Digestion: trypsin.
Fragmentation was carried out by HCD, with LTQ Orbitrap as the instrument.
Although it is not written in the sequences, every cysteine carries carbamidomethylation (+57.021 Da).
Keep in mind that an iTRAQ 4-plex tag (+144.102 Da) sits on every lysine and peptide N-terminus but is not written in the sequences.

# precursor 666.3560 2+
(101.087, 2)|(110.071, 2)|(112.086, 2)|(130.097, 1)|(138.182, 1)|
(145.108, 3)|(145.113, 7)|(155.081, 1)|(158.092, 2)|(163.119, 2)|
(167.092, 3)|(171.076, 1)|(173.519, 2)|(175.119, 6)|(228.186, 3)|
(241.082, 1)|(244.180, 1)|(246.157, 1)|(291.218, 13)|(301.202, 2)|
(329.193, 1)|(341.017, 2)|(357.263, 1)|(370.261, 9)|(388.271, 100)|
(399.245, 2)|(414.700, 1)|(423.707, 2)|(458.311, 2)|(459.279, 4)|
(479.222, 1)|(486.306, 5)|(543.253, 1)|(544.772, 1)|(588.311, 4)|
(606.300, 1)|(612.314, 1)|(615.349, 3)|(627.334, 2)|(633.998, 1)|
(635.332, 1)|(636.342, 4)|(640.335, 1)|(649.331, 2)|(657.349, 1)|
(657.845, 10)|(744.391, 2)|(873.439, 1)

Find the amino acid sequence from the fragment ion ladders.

Precursor (2+) at m/z 666.3560: neutral mass 1330.697 Da.

The b ladder begins at 1.007 (a proton) and is read from the N-terminus:
b1 244.180: +243.173 = V with the terminal +144.10
b2 357.263: +113.083 = L/I
b3 486.306: +129.043 = E
b4 615.349: +129.043 = E
b5 744.391: +129.042 = E
b6 873.439: +129.048 = E
Remainder from the last b ion to MH+ minus water: 440.26 = a stretch that the mass alone does not identify

Result: VLEEEE[440.26 Da], incomplete where a mass is shown. I and L are not distinguished.

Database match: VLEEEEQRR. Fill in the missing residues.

QRR weighs 440.261, for the gap of 440.26.
Total: 1330.696 Da calculated, 1330.697 Da from the precursor.

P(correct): 0.99
Assignments: 175.119 -> y1, 459.279 -> y3, 423.707 -> y6(2+), 544.772 -> y8(2+), 244.180 -> b1, 357.263 -> b2, 486.306 -> b3, 615.349 -> b4, 744.391 -> b5, 873.439 -> b6, 158.092 -> y1-17, 414.700 -> y6-18(2+), 479.222 -> y7-18(2+), 458.311 -> a3, 657.349 -> prec-18(2+), 657.845 -> prec-17(2+), 543.253 -> int EEQR, 112.086 -> Imm-R-17